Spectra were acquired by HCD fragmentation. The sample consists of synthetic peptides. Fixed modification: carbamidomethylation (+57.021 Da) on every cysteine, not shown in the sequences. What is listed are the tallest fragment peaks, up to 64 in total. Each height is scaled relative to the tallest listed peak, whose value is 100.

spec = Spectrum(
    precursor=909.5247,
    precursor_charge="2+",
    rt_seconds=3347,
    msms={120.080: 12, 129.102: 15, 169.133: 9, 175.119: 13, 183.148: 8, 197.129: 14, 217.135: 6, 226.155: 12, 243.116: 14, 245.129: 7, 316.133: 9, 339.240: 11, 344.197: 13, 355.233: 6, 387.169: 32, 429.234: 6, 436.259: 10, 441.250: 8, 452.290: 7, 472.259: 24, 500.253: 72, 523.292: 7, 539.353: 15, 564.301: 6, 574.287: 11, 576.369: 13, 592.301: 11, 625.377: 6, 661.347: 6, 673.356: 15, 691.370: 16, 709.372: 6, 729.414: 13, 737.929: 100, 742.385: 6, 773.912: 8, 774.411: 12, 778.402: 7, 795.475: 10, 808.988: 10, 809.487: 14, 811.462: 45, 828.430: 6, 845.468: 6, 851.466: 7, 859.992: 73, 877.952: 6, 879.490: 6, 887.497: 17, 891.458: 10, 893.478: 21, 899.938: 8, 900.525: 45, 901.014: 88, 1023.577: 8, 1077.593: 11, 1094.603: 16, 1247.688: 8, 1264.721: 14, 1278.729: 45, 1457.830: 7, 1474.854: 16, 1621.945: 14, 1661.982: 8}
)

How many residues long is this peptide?
Number of residues: 16.

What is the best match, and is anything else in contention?
1) VPFPIGIAIPFTARYR, confident

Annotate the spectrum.
737.929 y13++ | 901.014 prec-NH3++ | 859.992 y15++ | 900.525 prec-H2O++ | 811.462 y14++ | 1094.603 y9 | 1474.854 y13 | 197.129 b2 | 1264.721 y11 | 1621.945 y14 | 729.414 y13-NH3++ | 175.119 y1 | 344.197 b3 | 120.080 Imm-F | 1077.593 y9-NH3 | 795.475 b8 | 169.133 a2 | 1023.577 y8 | 1247.688 y11-NH3 | 441.250 b4 | 245.129 internal-PF | 1457.830 y13-NH3 | 452.290 internal-PIGIA | 851.466 y15-NH3++ | 217.135 internal-PF-CO | 355.233 internal-IGIA

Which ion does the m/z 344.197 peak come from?
The signal at m/z 344.197 is annotated b3: the first 3 residues (VPF), charge 1+.

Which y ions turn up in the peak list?
y1, y8, y9, y11, y13, y14 and y15.

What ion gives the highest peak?
That's y13++ at m/z 737.929, in other words the last 13 residues (PIGIAIPFTARYR), charge 2+.

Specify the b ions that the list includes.
b2, b3, b4 and b8.